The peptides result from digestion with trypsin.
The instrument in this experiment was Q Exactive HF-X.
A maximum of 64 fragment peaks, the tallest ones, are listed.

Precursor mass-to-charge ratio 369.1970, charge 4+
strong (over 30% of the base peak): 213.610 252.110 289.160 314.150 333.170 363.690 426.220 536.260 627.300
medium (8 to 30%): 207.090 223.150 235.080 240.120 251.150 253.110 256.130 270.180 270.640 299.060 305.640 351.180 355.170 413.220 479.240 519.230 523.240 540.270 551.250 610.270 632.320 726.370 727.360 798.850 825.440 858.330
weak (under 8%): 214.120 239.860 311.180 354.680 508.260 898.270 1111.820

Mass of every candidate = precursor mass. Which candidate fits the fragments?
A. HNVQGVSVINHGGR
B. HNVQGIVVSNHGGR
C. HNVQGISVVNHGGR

Choice B (HNVQGIVVSNHGGR). Series b and y, matched ions: 10 for A, 16 for B and 12 for C.

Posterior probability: 99%
Fragment annotation: 289.160 (y3), 426.220 (y4), 213.610 (y4 2+), 540.270 (y5), 270.640 (y5 2+), 627.300 (y6), 314.150 (y6 2+), 726.370 (y7), 363.690 (y7 2+), 825.440 (y8), 413.220 (y8 2+), 252.110 (b2), 351.180 (b3), 479.240 (b4), 240.120 (b4 2+), 536.260 (b5), 523.240 (y5-NH3), 610.270 (y6-NH3), 305.640 (y6-NH3 2+), 354.680 (y7-H2O 2+), 355.170 (y7-NH3 2+), 235.080 (b2-NH3), 333.170 (b3-H2O), 519.230 (b5-NH3), 632.320 (b6-NH3), 214.120 (internal-NV)